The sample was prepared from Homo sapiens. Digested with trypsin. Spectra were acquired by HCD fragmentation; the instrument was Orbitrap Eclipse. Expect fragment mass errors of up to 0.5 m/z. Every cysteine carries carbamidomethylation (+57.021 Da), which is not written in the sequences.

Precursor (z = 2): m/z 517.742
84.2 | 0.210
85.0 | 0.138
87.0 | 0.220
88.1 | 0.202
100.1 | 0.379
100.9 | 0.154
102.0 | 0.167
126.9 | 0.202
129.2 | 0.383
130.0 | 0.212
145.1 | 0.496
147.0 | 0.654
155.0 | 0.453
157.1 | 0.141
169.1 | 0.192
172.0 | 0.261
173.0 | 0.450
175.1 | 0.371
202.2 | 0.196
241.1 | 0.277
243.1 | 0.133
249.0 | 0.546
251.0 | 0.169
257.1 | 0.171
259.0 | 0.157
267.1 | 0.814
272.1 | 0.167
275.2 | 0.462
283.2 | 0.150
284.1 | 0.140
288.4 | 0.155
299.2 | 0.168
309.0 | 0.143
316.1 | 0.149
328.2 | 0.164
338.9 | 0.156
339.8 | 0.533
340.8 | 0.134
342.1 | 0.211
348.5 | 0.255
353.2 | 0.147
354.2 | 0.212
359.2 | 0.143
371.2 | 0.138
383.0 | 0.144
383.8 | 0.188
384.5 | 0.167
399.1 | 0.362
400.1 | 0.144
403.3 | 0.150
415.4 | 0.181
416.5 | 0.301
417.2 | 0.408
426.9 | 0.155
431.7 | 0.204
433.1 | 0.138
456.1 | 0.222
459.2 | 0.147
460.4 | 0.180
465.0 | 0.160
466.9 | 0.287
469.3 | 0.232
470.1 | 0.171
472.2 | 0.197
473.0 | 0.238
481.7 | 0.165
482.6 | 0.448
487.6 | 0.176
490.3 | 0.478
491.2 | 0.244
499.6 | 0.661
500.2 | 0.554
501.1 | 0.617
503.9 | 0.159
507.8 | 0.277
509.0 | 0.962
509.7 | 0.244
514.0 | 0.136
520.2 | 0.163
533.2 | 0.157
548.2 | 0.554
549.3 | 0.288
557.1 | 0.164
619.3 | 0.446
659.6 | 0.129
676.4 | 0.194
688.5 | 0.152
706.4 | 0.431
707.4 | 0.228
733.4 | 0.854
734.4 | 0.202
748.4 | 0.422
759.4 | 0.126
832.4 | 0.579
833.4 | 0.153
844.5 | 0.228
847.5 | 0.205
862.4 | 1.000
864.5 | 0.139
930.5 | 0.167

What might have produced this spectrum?
ATEGQGSEQK (confidence 99%)

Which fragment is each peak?
145.1: a2
147.0: y1
155.0: b2-H2O
173.0: b2
257.1: y2-H2O
275.2: y2
359.2: b4
431.7: y8++
509.0: p-H2O++
548.2: y5
676.4: y6
733.4: y7
734.4: y7 M+1
862.4: y8

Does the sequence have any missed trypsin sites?
It has none.

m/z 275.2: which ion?
m/z 275.2, ion y2, the last 2 residues (QK), charge 1+.